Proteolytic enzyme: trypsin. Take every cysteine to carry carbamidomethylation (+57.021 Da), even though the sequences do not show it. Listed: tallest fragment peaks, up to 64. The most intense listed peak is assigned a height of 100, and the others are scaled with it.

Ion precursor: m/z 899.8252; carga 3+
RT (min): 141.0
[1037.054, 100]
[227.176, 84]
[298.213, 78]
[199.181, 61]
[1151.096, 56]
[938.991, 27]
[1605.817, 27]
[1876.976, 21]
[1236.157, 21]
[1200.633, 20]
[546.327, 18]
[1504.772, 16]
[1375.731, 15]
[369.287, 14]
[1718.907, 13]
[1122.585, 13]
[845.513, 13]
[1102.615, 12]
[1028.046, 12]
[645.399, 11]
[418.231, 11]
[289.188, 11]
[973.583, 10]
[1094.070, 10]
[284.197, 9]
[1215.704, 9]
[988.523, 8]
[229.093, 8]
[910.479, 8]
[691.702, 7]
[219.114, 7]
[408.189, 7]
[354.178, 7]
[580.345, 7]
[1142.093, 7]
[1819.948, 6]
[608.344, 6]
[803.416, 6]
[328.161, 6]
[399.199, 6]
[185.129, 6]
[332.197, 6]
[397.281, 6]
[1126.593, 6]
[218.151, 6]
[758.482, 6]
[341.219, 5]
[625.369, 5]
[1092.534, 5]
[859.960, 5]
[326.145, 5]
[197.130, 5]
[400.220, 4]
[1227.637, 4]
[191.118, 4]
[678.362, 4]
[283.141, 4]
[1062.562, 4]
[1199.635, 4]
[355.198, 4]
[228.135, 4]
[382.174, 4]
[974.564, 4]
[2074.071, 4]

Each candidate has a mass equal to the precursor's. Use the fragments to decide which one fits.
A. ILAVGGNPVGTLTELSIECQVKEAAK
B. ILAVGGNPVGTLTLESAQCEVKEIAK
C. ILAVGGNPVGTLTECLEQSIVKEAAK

Best fit: C
Compare the matched b and y ions: 26 for A, 21 for B and 30 for C.

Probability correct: 99%
Annotated peaks: int LA (185.129), int PV (197.130), a2 (199.181), y2 (218.151), b2 (227.176), int AVG (228.135), int GGN (229.093), int LAV (284.197), y3 (289.188), b3 (298.213), int GGNP (326.145), int VGGN (328.161), int LAVG (341.219), int PVGT (355.198), a4 (369.287), b4 (397.281), y4-H2O (400.220), y4 (418.231), y5 (546.327), b7 (625.369), y6 (645.399), y7 (758.482), y14++ (803.416), y8 (845.513), y15++ (859.960), y16++ (910.479), y17++ (938.991), y18++ (988.523), y19-H2O++ (1028.046), y19++ (1037.054), y20++ (1094.070), y10 (1102.615), y21++ (1122.585), y22-H2O++ (1142.093), y22++ (1151.096), y23++ (1200.633), y11 (1215.704), y24-NH3++ (1227.637), y24++ (1236.157), y12 (1375.731), y13 (1504.772), y14 (1605.817), y15 (1718.907), y16 (1819.948), y17 (1876.976)